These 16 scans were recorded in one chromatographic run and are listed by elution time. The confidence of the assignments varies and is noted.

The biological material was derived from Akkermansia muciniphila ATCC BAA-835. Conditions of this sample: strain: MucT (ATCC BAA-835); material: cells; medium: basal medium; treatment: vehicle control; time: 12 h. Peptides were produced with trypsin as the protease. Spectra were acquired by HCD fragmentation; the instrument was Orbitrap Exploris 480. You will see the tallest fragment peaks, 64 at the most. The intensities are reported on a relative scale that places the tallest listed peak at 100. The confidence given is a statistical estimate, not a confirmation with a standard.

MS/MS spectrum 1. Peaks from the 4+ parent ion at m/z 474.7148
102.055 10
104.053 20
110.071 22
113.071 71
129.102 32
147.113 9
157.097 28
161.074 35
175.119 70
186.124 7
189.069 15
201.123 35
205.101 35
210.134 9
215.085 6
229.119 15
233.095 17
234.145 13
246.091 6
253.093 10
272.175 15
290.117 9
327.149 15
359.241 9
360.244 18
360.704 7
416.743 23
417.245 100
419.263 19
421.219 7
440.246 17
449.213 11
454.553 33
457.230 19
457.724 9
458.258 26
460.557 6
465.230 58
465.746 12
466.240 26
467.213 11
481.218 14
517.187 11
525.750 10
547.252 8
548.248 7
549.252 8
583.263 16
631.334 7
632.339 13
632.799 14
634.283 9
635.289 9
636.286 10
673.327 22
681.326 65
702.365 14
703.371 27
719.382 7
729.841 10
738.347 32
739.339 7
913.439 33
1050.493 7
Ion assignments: imm. E (102.055), imm. M (104.053), imm. H (110.071), y1-H2O (129.102), y1 (147.113), a2 (161.074), b2 (189.069), y4^2+ (210.134), y2 (234.145), b3 (290.117), y4 (419.263), int PVDH (449.213), y14^3+ (454.553), b5-H2O (517.187), y11^2+ (525.750), y12^2+ (583.263), y13^2+ (632.799), y14^2+ (681.326), y15-NH3^2+ (729.841), y15^2+ (738.347), y10 (913.439), y11 (1050.493)
Best match: GMTMNPVDHPN(-nh3)GGGEGKSK
ID confidence: 70%

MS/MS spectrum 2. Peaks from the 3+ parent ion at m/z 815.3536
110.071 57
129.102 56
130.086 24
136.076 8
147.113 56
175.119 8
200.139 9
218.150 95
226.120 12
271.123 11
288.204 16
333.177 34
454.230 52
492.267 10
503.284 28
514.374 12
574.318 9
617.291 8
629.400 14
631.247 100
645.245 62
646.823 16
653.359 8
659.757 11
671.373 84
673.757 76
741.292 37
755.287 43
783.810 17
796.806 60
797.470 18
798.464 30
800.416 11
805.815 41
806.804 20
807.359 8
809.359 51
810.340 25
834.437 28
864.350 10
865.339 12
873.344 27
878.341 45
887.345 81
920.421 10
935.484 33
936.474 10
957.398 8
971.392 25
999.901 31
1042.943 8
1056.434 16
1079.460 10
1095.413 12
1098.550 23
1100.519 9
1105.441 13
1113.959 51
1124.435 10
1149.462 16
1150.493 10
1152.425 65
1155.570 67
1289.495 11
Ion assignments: imm. H (110.071), y1-H2O (129.102), y1-NH3 (130.086), imm. Y (136.076), y1 (147.113), y2-H2O (200.139), y2 (218.150), int PAG (226.120), y3 (333.177), int PAGLD (454.230), y5 (503.284), y6 (574.318), b12^2+ (645.245), y12^2+ (646.823), y7-H2O (653.359), y7 (671.373), b13^2+ (673.757), b14^2+ (755.287), b15-H2O^2+ (796.806), b15^2+ (805.815), y8 (834.437), b16-H2O^2+ (878.341), b16^2+ (887.345), y9 (935.484), b18^2+ (971.392), b19^2+ (999.901), b20^2+ (1056.434), b10 (1095.413), y10 (1098.550), b21-NH3^2+ (1105.441), b21^2+ (1113.959), a11 (1124.435), b11 (1152.425), y11 (1155.570), b12 (1289.495)
Best match: M(ox)RESAT(-h2o)CSQCGHGYTYPAGLDAK
ID confidence: 30%
Could also be: M(ox)RES(-h2o)ATCSQCGHGYTYPAGLDAK [20%]; M(ox)RESATCS(-h2o)QCGHGYTYPAGLDAK [20%]; M(ox)RE(-h2o)SATCSQCGHGYTYPAGLDAK [15%]
These differ only in where the modification sits.

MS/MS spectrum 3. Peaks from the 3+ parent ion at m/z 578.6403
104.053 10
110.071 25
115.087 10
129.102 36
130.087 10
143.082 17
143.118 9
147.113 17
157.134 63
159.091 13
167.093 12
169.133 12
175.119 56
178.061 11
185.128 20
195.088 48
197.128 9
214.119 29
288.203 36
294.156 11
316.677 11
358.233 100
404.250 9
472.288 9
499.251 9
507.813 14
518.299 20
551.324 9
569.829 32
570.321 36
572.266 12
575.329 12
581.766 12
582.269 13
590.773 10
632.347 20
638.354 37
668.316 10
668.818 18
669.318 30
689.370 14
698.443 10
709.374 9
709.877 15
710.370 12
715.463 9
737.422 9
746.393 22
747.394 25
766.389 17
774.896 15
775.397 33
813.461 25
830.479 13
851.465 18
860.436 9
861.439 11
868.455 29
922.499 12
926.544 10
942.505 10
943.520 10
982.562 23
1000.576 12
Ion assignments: imm. M (104.053), imm. H (110.071), y1-H2O (129.102), y1-NH3 (130.087), y1 (147.113), a2 (157.134), b2 (185.128), y4 (404.250), y5 (551.324), y6 (638.354), y13^2+ (709.374), y13^2+ isotope (709.877), b6 (710.370), y7 (737.422), y14-NH3^2+ (766.389), y14^2+ (774.896), y14^2+ isotope (775.397), y8 (851.465), y9 (922.499)
Best match: ALMKEHTANVSFSGLK as its M+1 isotope
ID confidence: 99%

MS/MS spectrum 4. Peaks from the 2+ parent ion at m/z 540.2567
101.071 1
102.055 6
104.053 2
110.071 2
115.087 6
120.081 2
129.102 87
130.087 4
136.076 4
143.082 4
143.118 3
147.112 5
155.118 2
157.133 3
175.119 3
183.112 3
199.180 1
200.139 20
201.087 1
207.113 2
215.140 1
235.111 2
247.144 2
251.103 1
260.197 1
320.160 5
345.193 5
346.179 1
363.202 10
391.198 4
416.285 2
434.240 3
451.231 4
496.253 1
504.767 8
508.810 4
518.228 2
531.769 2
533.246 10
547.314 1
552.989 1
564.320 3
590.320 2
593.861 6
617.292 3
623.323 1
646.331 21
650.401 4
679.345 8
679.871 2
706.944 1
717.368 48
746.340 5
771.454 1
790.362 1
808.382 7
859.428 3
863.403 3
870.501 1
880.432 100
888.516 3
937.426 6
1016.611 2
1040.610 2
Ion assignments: imm. E (102.055), a2 (115.087), imm. F (120.081), b2 (143.082), y3 (451.231), y4 (564.320), y5 (679.345), y6-H2O (790.362), y6 (808.382), y7 (937.426)
Best match: AAEEDIERF
ID confidence: 85%

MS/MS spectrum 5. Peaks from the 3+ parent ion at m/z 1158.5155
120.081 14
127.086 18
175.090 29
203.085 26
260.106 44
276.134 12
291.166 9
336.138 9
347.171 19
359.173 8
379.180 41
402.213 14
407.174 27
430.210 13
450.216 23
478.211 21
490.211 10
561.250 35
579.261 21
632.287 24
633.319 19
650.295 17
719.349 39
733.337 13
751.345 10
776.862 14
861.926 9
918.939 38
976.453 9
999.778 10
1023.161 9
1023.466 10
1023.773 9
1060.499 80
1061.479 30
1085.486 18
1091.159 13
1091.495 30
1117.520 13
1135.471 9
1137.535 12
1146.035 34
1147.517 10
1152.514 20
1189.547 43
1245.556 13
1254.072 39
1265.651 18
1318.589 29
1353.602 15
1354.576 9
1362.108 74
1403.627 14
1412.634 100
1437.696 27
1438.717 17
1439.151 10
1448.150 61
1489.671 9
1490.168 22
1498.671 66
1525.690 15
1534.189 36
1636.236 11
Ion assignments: imm. F (120.081), a2 (175.090), b2 (203.085), b3 (260.106), int GFA (276.134), y3 (291.166), int MGF (336.138), a4 (379.180), b4 (407.174), a5 (450.216), b5 (478.211), b6-H2O (561.250), b6 (579.261), b7-H2O (632.287), y11^2+ (633.319), b7 (650.295), y13^2+ (719.349), b8-H2O (733.337), b8 (751.345), y14^2+ (776.862), y16^2+ (861.926), y17^2+ (918.939), y18^2+ (976.453), y20^2+ (1060.499), y32^3+ (1091.159), y32^3+ isotope (1091.495), y21^2+ (1117.520), y10 (1137.535), y22^2+ (1146.035), precursor-H2O^3+ (1152.514), y23^2+ (1189.547), y24-NH3^2+ (1245.556), y24^2+ (1254.072), y11 (1265.651), y25^2+ (1318.589), y26-NH3^2+ (1353.602), b14 (1354.576), y26^2+ (1362.108), y27-H2O^2+ (1403.627), y27^2+ (1412.634), y13 (1437.696), y28-H2O^2+ (1439.151), y28^2+ (1448.150), y29-H2O^2+ (1489.671), y29-NH3^2+ (1490.168), y29^2+ (1498.671), y30-NH3^2+ (1525.690), y30^2+ (1534.189), y32^2+ (1636.236)
Best match: AMGFATATSEESGNPADNAVDGDKSTRWC(pam)AASGK
ID confidence: 65%

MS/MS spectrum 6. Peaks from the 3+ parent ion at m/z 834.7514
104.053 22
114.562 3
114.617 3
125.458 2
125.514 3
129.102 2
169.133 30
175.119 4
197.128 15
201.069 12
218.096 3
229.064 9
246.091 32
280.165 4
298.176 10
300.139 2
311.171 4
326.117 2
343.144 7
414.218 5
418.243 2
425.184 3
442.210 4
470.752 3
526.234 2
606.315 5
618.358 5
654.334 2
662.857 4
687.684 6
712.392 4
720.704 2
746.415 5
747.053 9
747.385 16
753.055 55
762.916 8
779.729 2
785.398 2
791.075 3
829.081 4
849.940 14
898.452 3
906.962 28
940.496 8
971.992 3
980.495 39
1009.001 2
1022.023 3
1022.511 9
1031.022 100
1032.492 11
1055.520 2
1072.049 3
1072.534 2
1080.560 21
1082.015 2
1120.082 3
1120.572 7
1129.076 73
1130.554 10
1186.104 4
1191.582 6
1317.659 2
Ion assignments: imm. M (104.053), int PV-CO (169.133), y1 (175.119), int PV (197.128), a2 (218.096), b2-NH3 (229.064), b2 (246.091), int PVT-H2O (280.165), int PVT (298.176), int NPV (311.171), b3-NH3 (326.117), b3 (343.144), a4 (414.218), y4 (418.243), b4-NH3 (425.184), b4 (442.210), y9^2+ (470.752), b5-NH3 (526.234), y11^2+ (606.315), y6 (618.358), y12^2+ (662.857), y13^2+ (712.392), y19^3+ (720.704), y7 (746.415), y20^3+ (753.055), y14^2+ (762.916), y21^3+ (791.075), precursor-NH3^3+ (829.081), y15^2+ (849.940), y16-NH3^2+ (898.452), y16^2+ (906.962), y9 (940.496), y17^2+ (980.495), y18-NH3^2+ (1022.511), y18^2+ (1031.022), y10 (1055.520), y19-NH3^2+ (1072.049), y19^2+ (1080.560), y20-H2O^2+ (1120.082), y20-NH3^2+ (1120.572), y20^2+ (1129.076), y21^2+ (1186.104)
Best match: MNPVTFNC(pam)TVLRDGHQSLAATR
ID confidence: 90%

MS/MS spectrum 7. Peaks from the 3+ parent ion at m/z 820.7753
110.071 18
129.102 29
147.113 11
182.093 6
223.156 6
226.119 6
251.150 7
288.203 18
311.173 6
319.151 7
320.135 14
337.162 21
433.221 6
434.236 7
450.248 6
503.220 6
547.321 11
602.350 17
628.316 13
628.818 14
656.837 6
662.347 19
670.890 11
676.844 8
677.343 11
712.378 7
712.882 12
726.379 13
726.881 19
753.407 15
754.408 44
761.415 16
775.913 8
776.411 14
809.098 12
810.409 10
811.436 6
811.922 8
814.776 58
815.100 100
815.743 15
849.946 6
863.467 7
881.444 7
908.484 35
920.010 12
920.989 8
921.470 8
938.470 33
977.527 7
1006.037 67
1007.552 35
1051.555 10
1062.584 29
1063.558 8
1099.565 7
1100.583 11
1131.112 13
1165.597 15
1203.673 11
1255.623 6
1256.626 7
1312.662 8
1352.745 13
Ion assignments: imm. H (110.071), int NPV (311.173), y4 (434.236), y5 (547.321), b10^2+ (628.316), b10^2+ isotope (628.818), y6 (662.347), b11^2+ (676.844), b11^2+ isotope (677.343), b12^2+ (726.379), b12^2+ isotope (726.881), b6 (753.407), b6 isotope (754.408), y7 (761.415), b13^2+ (775.913), b13^2+ isotope (776.411), y8 (908.484), y9 (1007.552), b18^2+ (1063.558), y11 (1203.673), b10 (1255.623), b10 isotope (1256.626)
Best match: MKKDIHPQYNPVVFVDITTGR as its M+2 isotope
ID confidence: 98%

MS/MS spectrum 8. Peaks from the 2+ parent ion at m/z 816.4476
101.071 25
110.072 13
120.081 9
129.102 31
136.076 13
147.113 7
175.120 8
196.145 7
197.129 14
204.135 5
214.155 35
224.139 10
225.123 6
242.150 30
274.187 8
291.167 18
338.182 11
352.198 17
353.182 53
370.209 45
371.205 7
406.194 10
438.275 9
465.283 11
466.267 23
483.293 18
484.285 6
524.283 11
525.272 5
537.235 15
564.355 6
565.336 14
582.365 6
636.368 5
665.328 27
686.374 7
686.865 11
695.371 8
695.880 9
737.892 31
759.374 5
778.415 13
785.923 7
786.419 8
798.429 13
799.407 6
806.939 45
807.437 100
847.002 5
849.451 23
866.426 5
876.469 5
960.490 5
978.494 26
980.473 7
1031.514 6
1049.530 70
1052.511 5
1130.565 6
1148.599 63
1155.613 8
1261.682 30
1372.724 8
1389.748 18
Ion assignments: a1 (101.071), y1-H2O (129.102), y1 (147.113), y2 (204.135), a2 (214.155), b2-H2O (224.139), b2-NH3 (225.123), b2 (242.150), y3 (291.167), b3-H2O (352.198), b3-NH3 (353.182), b3 (370.209), y4 (406.194), b4-H2O (465.283), b4-NH3 (466.267), b4 (483.293), y10^2+ (525.272), y5 (537.235), b5-H2O (564.355), b5-NH3 (565.336), b5 (582.365), b6-NH3 (636.368), y6 (665.328), y13-H2O^2+ (686.374), y13-NH3^2+ (686.865), y13^2+ (695.371), y7 (778.415), precursor-H2O^2+ (806.939), precursor-NH3^2+ (807.437), y8 (849.451), y9-H2O (960.490), y9 (978.494), y10-H2O (1031.514), y10 (1049.530), y11 (1148.599), y12 (1261.682), y13-NH3 (1372.724), y13 (1389.748)
Best match: QLQIVAEAIKMDSGK as its M+1 isotope
ID confidence: 99%

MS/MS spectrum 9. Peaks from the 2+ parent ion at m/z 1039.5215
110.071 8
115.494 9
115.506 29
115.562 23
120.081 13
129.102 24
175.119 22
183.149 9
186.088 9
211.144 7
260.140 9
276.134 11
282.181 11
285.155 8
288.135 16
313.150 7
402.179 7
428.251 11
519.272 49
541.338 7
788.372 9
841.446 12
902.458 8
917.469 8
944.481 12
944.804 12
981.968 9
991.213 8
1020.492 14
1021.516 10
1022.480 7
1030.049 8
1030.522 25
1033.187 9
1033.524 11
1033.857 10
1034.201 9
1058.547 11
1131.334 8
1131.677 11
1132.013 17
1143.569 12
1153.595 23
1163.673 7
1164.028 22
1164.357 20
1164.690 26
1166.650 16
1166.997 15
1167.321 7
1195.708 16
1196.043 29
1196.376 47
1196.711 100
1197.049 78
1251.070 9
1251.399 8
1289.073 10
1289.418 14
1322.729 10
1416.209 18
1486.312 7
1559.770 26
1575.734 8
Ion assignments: imm. F (120.081), y1 (175.119), b2 (276.134), y4 (519.272), y14-NH3^2+ (788.372), y9 (1020.492), precursor-H2O^2+ (1030.522), b9 (1058.547), b14 (1559.770), y14-NH3 (1575.734)
Best match: FQPLPGFRDFAPADC(pam)AVR
ID confidence: 40%

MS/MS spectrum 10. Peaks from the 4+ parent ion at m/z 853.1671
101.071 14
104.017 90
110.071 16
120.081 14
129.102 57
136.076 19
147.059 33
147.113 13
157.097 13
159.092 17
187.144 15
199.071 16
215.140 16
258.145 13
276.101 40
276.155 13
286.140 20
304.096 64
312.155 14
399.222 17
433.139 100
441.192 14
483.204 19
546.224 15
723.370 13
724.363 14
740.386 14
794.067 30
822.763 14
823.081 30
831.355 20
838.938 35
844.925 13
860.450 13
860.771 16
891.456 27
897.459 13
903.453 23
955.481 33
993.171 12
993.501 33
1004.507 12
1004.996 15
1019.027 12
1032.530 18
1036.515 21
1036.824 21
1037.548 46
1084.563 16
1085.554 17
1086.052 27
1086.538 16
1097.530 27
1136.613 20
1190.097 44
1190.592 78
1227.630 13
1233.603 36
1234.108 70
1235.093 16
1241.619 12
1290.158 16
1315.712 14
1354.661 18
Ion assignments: imm. Q (101.071), y1-H2O (129.102), imm. Y (136.076), a1 (147.059), y1 (147.113), y2-H2O (258.145), a2 (276.101), y2 (276.155), int GVE (286.140), b2 (304.096), int ELGV (399.222), b3 (433.139), b4 (546.224), y12^2+ (740.386), b7 (831.355), y22^3+ (860.450), y23^3+ (903.453), y25^3+ (955.481), y26^3+ (993.171), y26^3+ isotope (993.501), y8 (1037.548), y9 (1136.613), y20^2+ (1190.097), y20^2+ isotope (1190.592), y21^2+ (1233.603), y21^2+ isotope (1234.108), y22^2+ (1290.158), y23^2+ (1354.661)
Best match: C(pam)EELGVEISPDMKDVDVSQQVYEKLVEEK
ID confidence: 40%

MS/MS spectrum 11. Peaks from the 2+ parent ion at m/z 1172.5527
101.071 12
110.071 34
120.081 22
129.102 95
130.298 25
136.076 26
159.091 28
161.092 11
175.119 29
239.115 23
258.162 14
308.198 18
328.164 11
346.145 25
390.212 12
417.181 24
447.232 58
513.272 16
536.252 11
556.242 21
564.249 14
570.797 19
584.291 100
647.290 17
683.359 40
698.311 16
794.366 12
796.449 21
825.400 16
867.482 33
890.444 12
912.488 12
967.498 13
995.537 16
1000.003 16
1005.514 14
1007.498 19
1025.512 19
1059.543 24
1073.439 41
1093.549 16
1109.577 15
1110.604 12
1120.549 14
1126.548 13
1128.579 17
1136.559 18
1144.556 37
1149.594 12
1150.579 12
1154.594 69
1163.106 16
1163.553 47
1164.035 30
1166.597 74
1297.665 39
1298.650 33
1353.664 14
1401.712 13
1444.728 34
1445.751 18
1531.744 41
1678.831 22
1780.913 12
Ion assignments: imm. Q (101.071), imm. H (110.071), imm. F (120.081), y1 (175.119), b3 (346.145), y3 (390.212), b4 (417.181), y4 (447.232), a5 (536.252), b5 (564.249), y5 (584.291), b6-H2O (647.290), y6 (683.359), b7-H2O (794.366), y7 (796.449), y8 (867.482), y16^2+ (890.444), y9 (995.537), y10 (1109.577), y11-NH3 (1149.594), precursor-NH3^2+ (1163.553), y11 (1166.597), y12 (1297.665), y13 (1444.728), y14 (1531.744), y15 (1678.831)
Best match: VMDAFTFSFMGNQALVHGSQR as its M+1 isotope
ID confidence: 99%

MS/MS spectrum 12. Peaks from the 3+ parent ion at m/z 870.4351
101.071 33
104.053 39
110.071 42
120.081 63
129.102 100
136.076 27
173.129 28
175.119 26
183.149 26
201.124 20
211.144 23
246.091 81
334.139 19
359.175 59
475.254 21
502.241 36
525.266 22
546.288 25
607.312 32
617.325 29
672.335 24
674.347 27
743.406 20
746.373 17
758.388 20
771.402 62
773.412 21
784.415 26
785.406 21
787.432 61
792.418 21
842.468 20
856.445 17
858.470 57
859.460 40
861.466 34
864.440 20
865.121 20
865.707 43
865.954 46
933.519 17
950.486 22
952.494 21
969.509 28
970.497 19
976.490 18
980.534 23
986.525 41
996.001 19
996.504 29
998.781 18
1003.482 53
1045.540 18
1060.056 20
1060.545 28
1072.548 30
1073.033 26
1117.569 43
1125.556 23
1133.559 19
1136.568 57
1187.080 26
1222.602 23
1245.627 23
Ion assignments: imm. Q (101.071), imm. M (104.053), y1-H2O (129.102), b2 (246.091), b3 (359.175), y4 (475.254), y5 (546.288), y6 (617.325), b12^2+ (746.373), y8 (787.432), y16-NH3^2+ (856.445), y9 (858.470), y10-NH3 (969.509), y10 (986.525), y18^2+ (996.001), b17^2+ (996.504), y19^2+ (1060.056), y11 (1117.569), y20^2+ (1125.556), b22-H2O^2+ (1222.602), y12 (1245.627)
Best match: MNIMKMMKQVQQMQAGLAAAQEK as its M+1 isotope
ID confidence: 99%

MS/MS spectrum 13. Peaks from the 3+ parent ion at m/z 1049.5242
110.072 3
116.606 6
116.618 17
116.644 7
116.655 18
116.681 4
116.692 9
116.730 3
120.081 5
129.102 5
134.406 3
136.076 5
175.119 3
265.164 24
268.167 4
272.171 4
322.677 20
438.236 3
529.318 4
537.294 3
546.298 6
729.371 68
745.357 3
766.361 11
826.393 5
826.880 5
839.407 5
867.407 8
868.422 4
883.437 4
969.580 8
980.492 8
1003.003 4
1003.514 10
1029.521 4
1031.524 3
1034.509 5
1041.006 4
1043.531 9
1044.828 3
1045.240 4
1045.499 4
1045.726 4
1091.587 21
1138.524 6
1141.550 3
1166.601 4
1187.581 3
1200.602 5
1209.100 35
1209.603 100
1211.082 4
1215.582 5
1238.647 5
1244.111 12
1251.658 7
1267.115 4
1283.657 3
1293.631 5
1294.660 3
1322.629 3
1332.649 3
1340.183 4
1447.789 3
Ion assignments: imm. Y (136.076), y1 (175.119), y4^2+ (265.164), y2 (272.171), y5^2+ (322.677), y4 (529.318), b7 (729.371), b14^2+ (826.393), y7-NH3 (839.407), y17^2+ (1003.003), y10-NH3 (1138.524), b10 (1141.550), y20^2+ (1209.100), y20^2+ isotope (1209.603)
Best match: GRVGLMDPWESPYYIILNANPDDRTPR as its M+1 isotope
ID confidence: 80%

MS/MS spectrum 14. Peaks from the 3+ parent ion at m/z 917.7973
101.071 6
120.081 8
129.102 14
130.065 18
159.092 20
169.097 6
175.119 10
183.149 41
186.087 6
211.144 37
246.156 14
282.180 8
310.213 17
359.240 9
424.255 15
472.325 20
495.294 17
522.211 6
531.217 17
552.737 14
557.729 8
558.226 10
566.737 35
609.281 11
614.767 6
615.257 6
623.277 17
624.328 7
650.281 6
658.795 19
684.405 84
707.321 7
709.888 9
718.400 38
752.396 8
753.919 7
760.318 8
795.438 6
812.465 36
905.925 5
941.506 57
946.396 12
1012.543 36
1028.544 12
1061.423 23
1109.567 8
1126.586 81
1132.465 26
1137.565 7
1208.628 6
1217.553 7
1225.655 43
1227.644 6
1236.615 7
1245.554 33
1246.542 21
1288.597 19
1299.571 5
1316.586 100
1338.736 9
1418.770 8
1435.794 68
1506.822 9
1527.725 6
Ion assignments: imm. Q (101.071), imm. W (159.092), int AP (169.097), y1 (175.119), int PI-CO (183.149), int NA (186.087), int PI (211.144), y2 (246.156), int LAP (282.180), int PIV (310.213), y3 (359.240), int PIVN (424.255), y4 (472.325), int PIVNA (495.294), b7-H2O^2+ (522.211), b7^2+ (531.217), b8-H2O^2+ (557.729), b8-NH3^2+ (558.226), b8^2+ (566.737), b9-NH3^2+ (614.767), b9^2+ (623.277), b10-NH3^2+ (650.281), b10^2+ (658.795), y6 (684.405), b11^2+ (707.321), y13-NH3^2+ (709.888), y13^2+ (718.400), y14^2+ (753.919), b5 (760.318), y7-NH3 (795.438), y7 (812.465), y8 (941.506), b6 (946.396), y9 (1012.543), b7 (1061.423), y10-NH3 (1109.567), y10 (1126.586), b8 (1132.465), y11-NH3 (1208.628), a9 (1217.553), y11 (1225.655), b9 (1245.554), a10 (1288.597), b10 (1316.586), y12 (1338.736), y13-NH3 (1418.770), y13 (1435.794), y14 (1506.822)
Best match: EC(pam)RNWWDALAPIVNAEQPDLIAR
ID confidence: 70%

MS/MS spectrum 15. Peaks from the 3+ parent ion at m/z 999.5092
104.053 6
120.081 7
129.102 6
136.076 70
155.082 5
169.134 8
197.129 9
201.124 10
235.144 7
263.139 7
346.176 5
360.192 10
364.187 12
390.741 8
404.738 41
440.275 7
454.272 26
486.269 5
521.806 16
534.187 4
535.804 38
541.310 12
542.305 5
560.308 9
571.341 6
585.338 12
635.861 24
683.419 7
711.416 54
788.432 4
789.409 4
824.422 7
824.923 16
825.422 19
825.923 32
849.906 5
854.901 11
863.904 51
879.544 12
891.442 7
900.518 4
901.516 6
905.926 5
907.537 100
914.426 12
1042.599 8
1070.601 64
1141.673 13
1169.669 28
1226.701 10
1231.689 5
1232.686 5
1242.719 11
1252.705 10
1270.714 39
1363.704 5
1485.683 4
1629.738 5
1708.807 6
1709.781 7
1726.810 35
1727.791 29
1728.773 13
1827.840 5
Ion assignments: imm. M (104.053), imm. F (120.081), a2 (129.102), imm. Y (136.076), int PG (155.082), int PV-CO (169.134), int PV (197.129), int VT (201.124), int VY-CO (235.144), int VY (263.139), int YVT-H2O (346.176), int PVY (360.192), int YVT (364.187), b8^2+ (404.738), b9^2+ (454.272), b10^2+ (535.804), b5 (541.310), int PVYVT (560.308), b11^2+ (585.338), b12^2+ (635.861), a7 (683.419), b7 (711.416), y17-H2O^2+ (854.901), y17^2+ (863.904), a9 (879.544), b9 (907.537), y18^2+ (914.426), a10 (1042.599), b10 (1070.601), a11 (1141.673), b11 (1169.669), a12 (1242.719), b12-H2O (1252.705), b12 (1270.714), y14 (1485.683), y16 (1629.738), y17-NH3 (1709.781), y17 (1726.810), y18 (1827.840)
Best match: GVRLDGLPVYVTPGSCGLGT(-h2o)LSM(ox)FLNTCK
ID confidence: 15%
Could also be: GVRLDGLPVYVTPGSCGLGTLSM(ox)FLNT(-h2o)CK [10%]; GVRLDGLPVYVTPGSCGLGTLS(-h2o)M(ox)FLNTCK [5%]
These differ only in where the modification sits.

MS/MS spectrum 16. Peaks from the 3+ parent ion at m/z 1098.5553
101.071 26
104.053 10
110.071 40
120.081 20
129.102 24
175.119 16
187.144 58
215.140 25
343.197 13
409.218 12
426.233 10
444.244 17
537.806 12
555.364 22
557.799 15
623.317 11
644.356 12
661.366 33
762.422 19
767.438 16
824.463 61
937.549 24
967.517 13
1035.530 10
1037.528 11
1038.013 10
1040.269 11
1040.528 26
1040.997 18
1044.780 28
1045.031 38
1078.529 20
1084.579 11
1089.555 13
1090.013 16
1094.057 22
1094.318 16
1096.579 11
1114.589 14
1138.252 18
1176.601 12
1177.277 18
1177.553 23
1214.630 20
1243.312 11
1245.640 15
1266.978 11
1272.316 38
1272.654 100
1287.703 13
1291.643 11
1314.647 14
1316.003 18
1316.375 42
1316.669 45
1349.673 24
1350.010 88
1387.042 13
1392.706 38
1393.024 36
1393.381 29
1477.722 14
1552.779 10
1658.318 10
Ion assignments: imm. Q (101.071), imm. M (104.053), imm. F (120.081), y1 (175.119), b10^2+ (557.799), b11^2+ (623.317), y5 (661.366), y6 (762.422), b9 (967.517), y9 (1078.529), y20^2+ (1090.013), b10-H2O (1096.579), b10 (1114.589), b11 (1245.640), y12 (1291.643), y14 (1477.722)
Best match: EAIRPETVAFMLETVQGEGGVNCVTPEFLR as its M+1 isotope
ID confidence: 90%